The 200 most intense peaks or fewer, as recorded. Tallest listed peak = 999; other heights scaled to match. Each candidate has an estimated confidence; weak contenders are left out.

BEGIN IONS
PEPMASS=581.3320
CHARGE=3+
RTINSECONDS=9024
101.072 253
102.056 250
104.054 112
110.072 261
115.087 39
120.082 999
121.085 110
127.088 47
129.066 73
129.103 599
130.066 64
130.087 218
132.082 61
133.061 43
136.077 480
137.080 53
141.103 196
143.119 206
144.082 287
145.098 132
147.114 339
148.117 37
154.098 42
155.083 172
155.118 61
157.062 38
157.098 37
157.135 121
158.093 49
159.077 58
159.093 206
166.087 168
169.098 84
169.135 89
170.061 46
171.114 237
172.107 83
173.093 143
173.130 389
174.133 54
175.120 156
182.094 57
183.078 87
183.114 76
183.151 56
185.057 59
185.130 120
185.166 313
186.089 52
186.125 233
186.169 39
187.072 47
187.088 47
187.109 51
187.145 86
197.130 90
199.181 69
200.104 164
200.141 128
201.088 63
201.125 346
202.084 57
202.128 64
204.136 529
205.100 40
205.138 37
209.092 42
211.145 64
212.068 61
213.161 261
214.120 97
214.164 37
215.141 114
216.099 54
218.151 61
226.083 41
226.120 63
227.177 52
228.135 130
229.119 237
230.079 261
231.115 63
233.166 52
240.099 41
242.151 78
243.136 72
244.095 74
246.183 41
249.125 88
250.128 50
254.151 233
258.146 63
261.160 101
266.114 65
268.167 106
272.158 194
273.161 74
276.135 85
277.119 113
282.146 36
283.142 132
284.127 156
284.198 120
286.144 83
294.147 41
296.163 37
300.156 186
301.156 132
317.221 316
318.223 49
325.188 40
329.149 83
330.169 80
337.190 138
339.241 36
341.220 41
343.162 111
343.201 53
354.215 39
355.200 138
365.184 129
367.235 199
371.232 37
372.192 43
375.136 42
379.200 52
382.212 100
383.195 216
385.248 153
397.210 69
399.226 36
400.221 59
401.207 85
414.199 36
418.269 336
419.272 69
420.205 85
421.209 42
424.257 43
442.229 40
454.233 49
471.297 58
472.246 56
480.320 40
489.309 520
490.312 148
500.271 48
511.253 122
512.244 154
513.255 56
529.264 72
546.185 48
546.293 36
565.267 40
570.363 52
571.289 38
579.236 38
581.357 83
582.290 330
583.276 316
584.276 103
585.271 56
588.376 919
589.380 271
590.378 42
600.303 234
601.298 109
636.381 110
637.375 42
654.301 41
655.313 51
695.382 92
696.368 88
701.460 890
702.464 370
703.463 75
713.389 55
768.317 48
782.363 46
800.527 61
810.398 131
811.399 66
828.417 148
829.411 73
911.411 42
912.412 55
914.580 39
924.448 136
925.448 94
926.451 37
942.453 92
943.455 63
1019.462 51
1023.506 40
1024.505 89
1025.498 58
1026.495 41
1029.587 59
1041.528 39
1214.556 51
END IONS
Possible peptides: {"QATVEALDNVIVATLGK": 0.99}
Elemental formula: C76H132N20O26; Theoretical neutral mass: 1740.9622 Da; Error: +6.9 ppm; Intensity explained: 45%; From protein: cAMP-dependent protein kinase regulatory subunit (BCY1, Q9HEW1); Protein's organism: Candida albicans; Order taken from the database: Q1-A2, T3-V4
Fragment annotation: a1 (101.072); imm. E (102.056); y1-H2O (129.103); y1-NH3 (130.087); y1 (147.114); y1 iso1 (148.117); a2 (172.107); b2-H2O (182.094); b2-NH3 (183.078); y2-H2O (186.125); y2-NH3 (187.109); b2 (200.104); y4-NH3++ (201.125); y2 (204.136); y2 iso1 (205.138); VEA-H2O internal (282.146); b3-H2O (283.142); b3-NH3 (284.127); IVA internal (284.198); VEA internal (300.156); y3 (317.221); y3 iso1 (318.223); DNV internal (329.149); TVE internal (330.169); LDN internal (343.162); ATLG internal (343.201); b4-H2O (382.212); b4-NH3 (383.195); IVAT internal (385.248); b4 (400.221); ATVE internal (401.207); ALDN internal (414.199); y4 (418.269); y4 iso1 (419.272); y5-H2O (471.297); y5 (489.309); y5 iso1 (490.312); b5-H2O (511.253); b5 (529.264); y6-H2O (570.363); b6-NH3 (583.276); b6-NH3 iso1 (584.276); y6 (588.376); y6 iso1 (589.380); y6 iso2 (590.378); b6 (600.303); b7-H2O (695.382); y7 (701.460); y7 iso1 (702.464); y7 iso2 (703.463); b7 (713.389); y8 (800.527); b8-H2O (810.398); b8-H2O iso1 (811.399); b8 (828.417); y9 (914.580); b9-H2O (924.448); b9-H2O iso1 (925.448); b9-H2O iso2 (926.451); b9 (942.453); b9 iso1 (943.455); b10-NH3 (1024.505); b10 (1041.528)

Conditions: The sample was taken from Candida albicans. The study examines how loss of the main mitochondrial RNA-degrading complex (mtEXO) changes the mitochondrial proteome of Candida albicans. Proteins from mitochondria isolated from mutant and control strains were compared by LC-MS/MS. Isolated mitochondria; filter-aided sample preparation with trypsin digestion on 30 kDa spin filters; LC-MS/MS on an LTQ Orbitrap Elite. Proteolysis was carried out with trypsin. Spectra were recorded on LTQ Orbitrap Elite using HCD fragmentation.